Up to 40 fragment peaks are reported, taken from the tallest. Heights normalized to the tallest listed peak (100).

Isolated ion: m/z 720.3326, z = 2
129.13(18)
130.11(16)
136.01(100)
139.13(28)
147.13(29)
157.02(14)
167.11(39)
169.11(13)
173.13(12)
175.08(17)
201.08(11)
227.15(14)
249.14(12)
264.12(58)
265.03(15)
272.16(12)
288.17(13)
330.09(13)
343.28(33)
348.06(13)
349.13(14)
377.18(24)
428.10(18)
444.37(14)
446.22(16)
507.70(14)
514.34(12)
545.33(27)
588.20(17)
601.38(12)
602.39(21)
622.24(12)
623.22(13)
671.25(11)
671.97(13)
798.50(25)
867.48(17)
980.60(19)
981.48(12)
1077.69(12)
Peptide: S[+79.9663]PPLS[+79.9663]PVGTTPVK (confident)
Modifications: phosphorylation on S1 and phosphorylation on S5
Chemical formula: C58H100N14O24P2
Precursor mass error: -0.3 ppm
Matched intensity: 43%
Bond coverage: 6 of 12
From protein: Ashwin (Q922M7)
Position in protein: 189-201
Organism: Mus musculus
Order not shown by the fragments: S1-S5, P6-V7, P11-V12
Labelled peaks: y1+ (147.13), y3+ (343.28), y4+ (444.37), y5+ (545.33), y6+ (602.39), y8+ (798.50), y1-H2O+ (129.13), y9-H3PO4+ (867.48), y10-H3PO4+ (980.60), y11-H3PO4+ (1077.69), b2-H3PO4+ (167.11), b3-H3PO4+ (264.12), b4-H3PO4+ (377.18), y10-H3PO4+ isotope (981.48)

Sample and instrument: The sample under study is from Mus musculus. Mass spectrometer used: Orbitrap Fusion Lumos. Expect fragment mass errors of up to 0.5 m/z.